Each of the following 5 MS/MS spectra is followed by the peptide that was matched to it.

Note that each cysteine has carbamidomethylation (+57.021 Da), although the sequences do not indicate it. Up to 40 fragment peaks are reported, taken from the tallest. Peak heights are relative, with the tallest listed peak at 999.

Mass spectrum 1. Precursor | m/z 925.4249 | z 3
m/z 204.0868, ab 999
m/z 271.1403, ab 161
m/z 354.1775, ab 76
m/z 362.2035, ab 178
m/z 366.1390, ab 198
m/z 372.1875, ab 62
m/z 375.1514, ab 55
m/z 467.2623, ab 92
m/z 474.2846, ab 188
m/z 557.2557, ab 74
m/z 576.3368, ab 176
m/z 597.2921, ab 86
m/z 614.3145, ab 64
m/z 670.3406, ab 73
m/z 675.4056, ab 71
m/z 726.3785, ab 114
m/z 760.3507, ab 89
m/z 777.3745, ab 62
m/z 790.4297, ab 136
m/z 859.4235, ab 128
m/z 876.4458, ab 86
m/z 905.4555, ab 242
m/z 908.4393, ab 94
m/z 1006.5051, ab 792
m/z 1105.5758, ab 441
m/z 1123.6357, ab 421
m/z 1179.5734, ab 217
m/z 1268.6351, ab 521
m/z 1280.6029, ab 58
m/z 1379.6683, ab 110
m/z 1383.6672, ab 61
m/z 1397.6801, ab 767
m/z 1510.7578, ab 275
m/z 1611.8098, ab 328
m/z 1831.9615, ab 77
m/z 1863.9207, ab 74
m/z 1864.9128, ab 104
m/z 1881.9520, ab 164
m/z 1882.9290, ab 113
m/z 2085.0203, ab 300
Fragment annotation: 362.20 = y4, 576.34 = y6, 675.41 = y7, 790.43 = y8, 905.46 = y9, 1006.51 = y10, 1105.58 = y11, 1268.64 = y12, 1397.68 = y13, 1510.76 = y14, 1611.81 = y15, 271.14 = b3, 372.19 = b4, 614.31 = b6, 777.37 = b7, 876.45 = b8, 1379.67 = y13-H2O, 354.18 = b4-H2O, 467.26 = b5-H2O, 597.29 = b6-NH3, 760.35 = b7-NH3, 859.42 = b8-NH3, 204.09 = oxonium HexNAc, 366.14 = oxonium HexHexNAc, 1881.95 = Y0, 2085.02 = Y1
Rank 1: GN(+892.32)VTIEYVTDDVTIGSAK
Match probability: 0.90

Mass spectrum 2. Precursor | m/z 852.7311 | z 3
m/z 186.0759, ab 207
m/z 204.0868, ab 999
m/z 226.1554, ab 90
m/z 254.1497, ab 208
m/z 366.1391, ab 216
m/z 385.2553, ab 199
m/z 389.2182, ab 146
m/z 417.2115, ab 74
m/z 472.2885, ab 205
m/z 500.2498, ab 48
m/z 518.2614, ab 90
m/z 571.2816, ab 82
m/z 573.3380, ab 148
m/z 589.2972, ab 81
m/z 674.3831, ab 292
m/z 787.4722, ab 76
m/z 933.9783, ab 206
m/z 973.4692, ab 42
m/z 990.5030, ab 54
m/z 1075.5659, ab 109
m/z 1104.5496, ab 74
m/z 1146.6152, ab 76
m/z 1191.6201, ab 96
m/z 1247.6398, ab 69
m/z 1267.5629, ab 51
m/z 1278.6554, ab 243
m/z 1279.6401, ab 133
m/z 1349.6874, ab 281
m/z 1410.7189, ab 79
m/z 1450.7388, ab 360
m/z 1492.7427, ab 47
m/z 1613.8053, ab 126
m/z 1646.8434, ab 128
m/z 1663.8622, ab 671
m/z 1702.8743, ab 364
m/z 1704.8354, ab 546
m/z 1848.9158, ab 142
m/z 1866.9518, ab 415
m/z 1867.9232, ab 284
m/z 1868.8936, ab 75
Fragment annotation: 385.26 = y3, 472.29 = y4, 573.34 = y5, 674.38 = y6, 787.47 = y7, 1075.57 = y10, 1146.62 = y11, 1247.64 = y12, 1410.72 = y13, 254.15 = b3, 417.21 = b4, 518.26 = b5, 589.30 = b6, 990.50 = b10, 1279.64 = b13, 1492.74 = y14-NH3, 500.25 = b5-H2O, 571.28 = b6-H2O, 973.47 = b10-NH3, 226.16 = a3, 389.22 = a4, 186.08 = oxonium HexNAc-H2O, 204.09 = oxonium HexNAc, 366.14 = oxonium HexHexNAc, 933.98 = Y1²⁺, 1663.86 = Y0, 1866.95 = Y1
Rank 1: GPVYTASSN(+892.32)LTTSPIR
Match probability: 0.90

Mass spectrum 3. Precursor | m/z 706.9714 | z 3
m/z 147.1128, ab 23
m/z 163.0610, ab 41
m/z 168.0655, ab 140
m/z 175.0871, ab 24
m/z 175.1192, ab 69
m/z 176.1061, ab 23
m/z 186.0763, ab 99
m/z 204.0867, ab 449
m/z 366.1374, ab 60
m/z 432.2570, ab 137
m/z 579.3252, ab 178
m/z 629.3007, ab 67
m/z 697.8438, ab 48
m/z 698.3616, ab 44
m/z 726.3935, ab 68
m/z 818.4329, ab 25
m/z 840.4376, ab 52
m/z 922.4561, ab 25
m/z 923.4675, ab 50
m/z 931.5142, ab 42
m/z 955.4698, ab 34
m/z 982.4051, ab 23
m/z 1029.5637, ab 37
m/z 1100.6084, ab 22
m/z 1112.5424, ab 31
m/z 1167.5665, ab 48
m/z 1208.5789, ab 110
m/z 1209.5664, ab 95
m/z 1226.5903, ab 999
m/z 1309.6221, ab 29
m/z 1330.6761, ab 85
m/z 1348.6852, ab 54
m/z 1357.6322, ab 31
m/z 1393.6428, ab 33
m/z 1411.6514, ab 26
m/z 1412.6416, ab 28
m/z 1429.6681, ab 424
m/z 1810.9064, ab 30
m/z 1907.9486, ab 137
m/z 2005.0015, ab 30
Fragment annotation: 175.12 = y1, 432.26 = y4, 579.33 = y5, 726.39 = y6, 840.44 = y7, 1112.54 = y10, 168.07 = oxonium HexNAc-2H2O, 186.08 = oxonium HexNAc-H2O, 204.09 = oxonium HexNAc, 366.14 = oxonium HexHexNAc, 1226.59 = Y0, 1429.67 = Y1
Rank 1: N(+892.32)GTNNFFGTVR
Match probability: 0.90

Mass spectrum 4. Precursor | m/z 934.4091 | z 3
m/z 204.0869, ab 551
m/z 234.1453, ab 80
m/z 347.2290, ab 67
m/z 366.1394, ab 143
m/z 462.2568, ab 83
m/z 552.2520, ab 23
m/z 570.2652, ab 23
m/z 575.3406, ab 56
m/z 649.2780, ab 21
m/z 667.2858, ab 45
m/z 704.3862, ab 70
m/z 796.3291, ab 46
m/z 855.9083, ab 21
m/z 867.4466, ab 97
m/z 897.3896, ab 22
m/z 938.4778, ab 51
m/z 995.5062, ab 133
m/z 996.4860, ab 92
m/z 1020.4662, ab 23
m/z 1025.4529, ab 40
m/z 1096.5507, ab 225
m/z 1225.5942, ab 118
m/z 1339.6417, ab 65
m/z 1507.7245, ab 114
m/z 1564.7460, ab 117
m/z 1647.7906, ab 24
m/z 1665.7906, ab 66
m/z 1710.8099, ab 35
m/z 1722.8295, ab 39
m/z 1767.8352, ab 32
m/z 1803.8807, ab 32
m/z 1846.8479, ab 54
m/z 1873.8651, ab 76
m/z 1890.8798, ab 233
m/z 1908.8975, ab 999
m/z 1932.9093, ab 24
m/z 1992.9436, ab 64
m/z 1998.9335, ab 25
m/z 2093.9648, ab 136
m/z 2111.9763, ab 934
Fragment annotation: 234.15 = y2, 347.23 = y3, 462.26 = y4, 575.34 = y5, 704.39 = y6, 867.45 = y7, 938.48 = y8, 995.51 = y9, 1096.55 = y10, 1225.59 = y11, 1339.64 = y12, 1507.72 = y14, 1564.75 = y15, 1665.79 = y16, 1722.83 = y17, 570.27 = b6, 1647.79 = y16-H2O, 552.25 = b6-H2O, 667.29 = b7-NH3, 796.33 = b8-NH3, 204.09 = oxonium HexNAc, 366.14 = oxonium HexHexNAc, 1908.90 = Y0, 2111.98 = Y1
Rank 1: WGTGPAN(+892.32)ETGAYELDLSK
Match probability: 0.90

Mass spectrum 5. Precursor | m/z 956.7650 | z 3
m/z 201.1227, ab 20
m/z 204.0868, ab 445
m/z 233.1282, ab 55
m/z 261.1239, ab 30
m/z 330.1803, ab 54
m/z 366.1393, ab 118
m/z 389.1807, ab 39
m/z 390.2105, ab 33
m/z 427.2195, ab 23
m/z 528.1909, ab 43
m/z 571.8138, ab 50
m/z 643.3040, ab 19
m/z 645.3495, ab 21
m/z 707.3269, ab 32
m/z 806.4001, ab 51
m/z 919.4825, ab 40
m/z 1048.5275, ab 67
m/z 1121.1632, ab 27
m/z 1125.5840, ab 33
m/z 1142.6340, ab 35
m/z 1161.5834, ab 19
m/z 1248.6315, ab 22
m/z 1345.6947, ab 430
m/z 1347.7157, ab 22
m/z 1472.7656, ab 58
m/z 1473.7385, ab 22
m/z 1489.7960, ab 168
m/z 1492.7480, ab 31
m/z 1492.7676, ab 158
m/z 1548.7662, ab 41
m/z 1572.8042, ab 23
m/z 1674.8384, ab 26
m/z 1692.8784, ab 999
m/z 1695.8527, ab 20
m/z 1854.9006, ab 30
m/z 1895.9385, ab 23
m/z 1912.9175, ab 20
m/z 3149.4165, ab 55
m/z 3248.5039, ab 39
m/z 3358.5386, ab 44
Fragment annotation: 390.21 = y4, 1142.63 = y11, 571.81 = y11²⁺, 201.12 = b2, 645.35 = b6, 1125.58 = y11-NH3, 330.18 = b3-H2O, 204.09 = oxonium HexNAc, 366.14 = oxonium HexHexNAc, 528.19 = oxonium Hex2HexNAc, 1489.80 = Y0, 1692.88 = Y1, 1895.94 = Y2, 427.22 = int PSLE
Rank 1: ISFPSLEIVN(+1378.48)GSAR
Match probability: 0.90

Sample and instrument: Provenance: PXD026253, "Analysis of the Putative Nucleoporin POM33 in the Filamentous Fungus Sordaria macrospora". Sample source (organism): Sordaria macrospora. Proteins were digested with trypsin. Mass spectrometer used: Q Exactive HF. Processing: isotope clusters collapsed and converted to charge 1; other peaks left as measured.